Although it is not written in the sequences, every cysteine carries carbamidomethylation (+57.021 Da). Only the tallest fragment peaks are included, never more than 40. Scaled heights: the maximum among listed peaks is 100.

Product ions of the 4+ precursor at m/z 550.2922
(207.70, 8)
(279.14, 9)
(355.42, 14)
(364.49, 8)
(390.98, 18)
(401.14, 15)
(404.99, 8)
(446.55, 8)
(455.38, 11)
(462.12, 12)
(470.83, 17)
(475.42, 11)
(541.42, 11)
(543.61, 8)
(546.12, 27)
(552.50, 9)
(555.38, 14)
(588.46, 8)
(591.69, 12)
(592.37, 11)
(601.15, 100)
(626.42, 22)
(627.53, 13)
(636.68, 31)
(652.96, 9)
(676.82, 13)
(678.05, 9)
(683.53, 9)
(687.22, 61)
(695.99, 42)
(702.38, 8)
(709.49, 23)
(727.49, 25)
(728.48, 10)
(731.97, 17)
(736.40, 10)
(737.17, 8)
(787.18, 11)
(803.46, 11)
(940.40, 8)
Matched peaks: y3 at 475.42, y4 at 588.46, y5 at 702.38, y6 at 803.46, y7 at 940.40, y7^2 at 470.83, y8^2 at 552.50, y9^2 at 601.15, y9^3 at 401.14, y10^2 at 636.68, y11^2 at 687.22, y12^2 at 736.40, y13^2 at 787.18, b5 at 555.38, b6 at 626.42, b7 at 727.49, b7^2 at 364.49, b7-H2O at 709.49, b9-H2O^2 at 455.38, precursor-H2O^4 at 546.12, b7 isotope at 728.48
Peptide call: SRTPLATVTAPYHTNIHYR
ID confidence: 99%
Other candidates: none in contention
Species: Caenorhabditis elegans
Observed mass: 2197.140 Da
Order not fixed by the main ion series: S1-L5, H17-R19

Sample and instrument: Source organism: Caenorhabditis elegans. Sample details: strain: N2; genotype: wild type; material: whole worms; time: young adult; extract: amyloid enrichment (water-recovered, NaCl-precipitated insoluble fraction). The protein sample was treated with trypsin for digestion. Fragmentation was carried out by HCD, with Orbitrap Fusion Lumos as the instrument. MS2 resolution: low (0.5 m/z tolerance).